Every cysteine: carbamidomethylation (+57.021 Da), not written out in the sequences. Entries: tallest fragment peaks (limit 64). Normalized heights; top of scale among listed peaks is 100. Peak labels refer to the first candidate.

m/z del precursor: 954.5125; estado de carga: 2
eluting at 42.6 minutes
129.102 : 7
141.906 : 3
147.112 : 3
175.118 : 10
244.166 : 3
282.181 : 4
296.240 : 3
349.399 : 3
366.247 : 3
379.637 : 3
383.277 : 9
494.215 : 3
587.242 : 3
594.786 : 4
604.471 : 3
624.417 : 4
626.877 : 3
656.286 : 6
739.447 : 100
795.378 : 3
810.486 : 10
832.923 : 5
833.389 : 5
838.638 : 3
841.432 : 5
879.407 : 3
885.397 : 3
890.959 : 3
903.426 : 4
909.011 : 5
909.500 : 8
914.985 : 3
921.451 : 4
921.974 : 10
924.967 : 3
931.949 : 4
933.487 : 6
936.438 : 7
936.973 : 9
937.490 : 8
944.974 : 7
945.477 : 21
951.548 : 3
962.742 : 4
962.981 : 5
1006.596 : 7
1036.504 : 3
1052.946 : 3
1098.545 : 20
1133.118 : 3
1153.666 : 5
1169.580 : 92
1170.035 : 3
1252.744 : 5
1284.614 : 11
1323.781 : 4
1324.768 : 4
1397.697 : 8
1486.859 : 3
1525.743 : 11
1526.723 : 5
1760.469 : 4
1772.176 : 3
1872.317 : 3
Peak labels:
175.118 y1
366.247 b3-NH3
383.277 b3
624.417 b5
626.877 b11²⁺
656.286 y5
739.447 b6
810.486 b7
832.923 y14-NH3²⁺
841.432 y14²⁺
885.397 y7-NH3
1006.596 b9
1098.545 y9
1153.666 b10
1169.580 y10
1252.744 b11
1284.614 y11
1323.781 b12
1397.697 y12
1486.859 b13
1525.743 y13
Top hit: LLRQLDAPVFVAYCSR - confident, 99%
Formula: C86H138N24O23S
Error: +0.9 ppm
Observed mass: 1907.010 Da
Stretches of unproven order: P8-V9, C14-S15

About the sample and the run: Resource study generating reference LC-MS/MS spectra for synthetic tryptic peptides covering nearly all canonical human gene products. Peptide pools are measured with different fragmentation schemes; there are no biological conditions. Sample details: run type: standard. Fragmentation type: HCD. The peptides are synthetic standards.